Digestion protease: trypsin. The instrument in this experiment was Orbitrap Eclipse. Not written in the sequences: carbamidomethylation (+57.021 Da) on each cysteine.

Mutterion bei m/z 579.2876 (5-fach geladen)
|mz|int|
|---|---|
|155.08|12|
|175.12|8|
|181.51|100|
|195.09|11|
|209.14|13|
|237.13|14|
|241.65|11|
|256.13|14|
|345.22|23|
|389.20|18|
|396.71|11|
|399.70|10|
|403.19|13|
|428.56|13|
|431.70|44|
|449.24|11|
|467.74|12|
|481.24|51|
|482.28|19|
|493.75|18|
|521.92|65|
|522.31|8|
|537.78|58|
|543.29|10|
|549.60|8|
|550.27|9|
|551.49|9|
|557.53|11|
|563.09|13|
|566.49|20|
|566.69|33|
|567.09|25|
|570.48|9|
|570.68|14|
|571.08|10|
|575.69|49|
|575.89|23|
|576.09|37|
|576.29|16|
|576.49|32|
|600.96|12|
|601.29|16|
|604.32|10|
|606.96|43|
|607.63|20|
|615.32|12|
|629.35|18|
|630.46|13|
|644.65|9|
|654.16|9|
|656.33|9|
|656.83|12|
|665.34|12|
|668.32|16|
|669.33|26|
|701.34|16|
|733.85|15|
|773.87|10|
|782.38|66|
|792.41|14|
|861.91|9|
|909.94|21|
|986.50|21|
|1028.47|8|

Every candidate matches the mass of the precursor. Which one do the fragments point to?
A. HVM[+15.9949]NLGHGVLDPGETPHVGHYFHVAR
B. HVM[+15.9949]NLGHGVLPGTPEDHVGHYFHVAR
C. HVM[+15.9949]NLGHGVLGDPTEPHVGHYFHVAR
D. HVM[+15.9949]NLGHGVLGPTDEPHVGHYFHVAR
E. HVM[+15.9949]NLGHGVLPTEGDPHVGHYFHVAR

B (HVM[+15.9949]NLGHGVLPGTPEDHVGHYFHVAR).

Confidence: firm
Fragment matches: 782.38 -> y(13)++; 521.92 -> y(13)+++; 537.78 -> b(10)++; 481.24 -> b(9)++; 575.69 -> precursor-H2O^5; 431.70 -> b(8)++; 606.96 -> y(16)+++; 576.09 -> precursor-NH3^5 iso1; 566.69 -> precursor-CH4SO^5 iso1; 576.49 -> precursor-NH3^5 iso3; 669.33 -> y(11)++; 345.22 -> y(3)+; 575.89 -> precursor-NH3^5; 909.94 -> y(16)++; 986.50 -> y(8)+; 566.49 -> precursor-CH4SO^5; 482.28 -> y(4)+; 493.75 -> y(8)++; 629.35 -> y(5)+; 668.32 -> b(6)+; 576.29 -> precursor-NH3^5 iso2; 733.85 -> y(12)++; 237.13 -> b(2)+; 792.41 -> y(6)+; 256.13 -> int(PGT); 209.14 -> a(2)+; 403.19 -> b(7)++; 656.83 -> b(13)-H2O++ iso1; 665.34 -> b(13)++; 155.08 -> int(PG); 241.65 -> y(4)++; 396.71 -> y(6)++; 195.09 -> int(GH); 773.87 -> y(13)-NH3++; 543.29 -> y(9)++; 604.32 -> b(6)-CH4SO+; 644.65 -> y(17)+++; 656.33 -> b(13)-H2O++; 175.12 -> y(1)+